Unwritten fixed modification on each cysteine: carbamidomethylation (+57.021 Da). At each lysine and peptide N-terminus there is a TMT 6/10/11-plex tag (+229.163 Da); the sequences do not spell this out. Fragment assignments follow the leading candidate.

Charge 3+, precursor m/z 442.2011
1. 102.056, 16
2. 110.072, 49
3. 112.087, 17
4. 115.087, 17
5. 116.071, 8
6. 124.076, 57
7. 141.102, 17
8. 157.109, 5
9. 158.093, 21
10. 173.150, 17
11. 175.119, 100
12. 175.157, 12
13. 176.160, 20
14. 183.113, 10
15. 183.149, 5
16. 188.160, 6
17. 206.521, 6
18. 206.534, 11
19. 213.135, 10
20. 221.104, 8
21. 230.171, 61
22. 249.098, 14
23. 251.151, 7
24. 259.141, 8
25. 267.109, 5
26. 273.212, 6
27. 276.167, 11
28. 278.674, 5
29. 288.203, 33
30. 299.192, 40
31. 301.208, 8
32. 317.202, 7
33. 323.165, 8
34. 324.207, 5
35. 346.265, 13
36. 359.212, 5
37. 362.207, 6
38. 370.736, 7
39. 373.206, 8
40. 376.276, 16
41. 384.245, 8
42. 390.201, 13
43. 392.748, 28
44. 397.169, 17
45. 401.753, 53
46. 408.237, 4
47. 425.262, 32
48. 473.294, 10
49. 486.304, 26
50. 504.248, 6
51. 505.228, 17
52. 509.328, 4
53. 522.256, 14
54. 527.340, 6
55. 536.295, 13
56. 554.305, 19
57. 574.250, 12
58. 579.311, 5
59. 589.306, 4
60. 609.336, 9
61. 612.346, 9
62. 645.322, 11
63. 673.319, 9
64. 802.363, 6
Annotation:
y(1) 175.12
y(2) 288.20
y(3) 425.26
y(3)++ 213.14
y(4) 554.31
b(1) 390.20
b(2) 505.23
y(1)-H2O 157.11
y(1)-NH3 158.09
y(3)-NH3 408.24
y(4)-H2O 536.30
b(3)-H3PO4 574.25
b(4)-H3PO4 673.32
b(5)-H3PO4 802.36
a(1) 362.21
imm(E) 102.06
imm(H) 110.07
imm(R-NH3) 112.09
whole tag 230.17
Suggested sequence: CDS[Phospho]VEHLR
Certainty: high, 99%
Modified residues: phosphorylation on S3 | Monoisotopic mass: 1323.5845 Da | Share of listed intensity explained: 43% | Bonds covered: 6 of 7 | Protein: SH3 domain-binding protein 5-like (SH3BP5L, Q7L8J4) | Location: 348-355 | Species: Homo sapiens | Stretches of unproven order: S3-V4

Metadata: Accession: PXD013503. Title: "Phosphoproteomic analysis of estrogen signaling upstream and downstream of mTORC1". Sample origin: Homo sapiens. The sample: strain: MCF-7; material: cells; mixed conditions: estrogen; estrogen plus rapamycin. Measured on Q Exactive.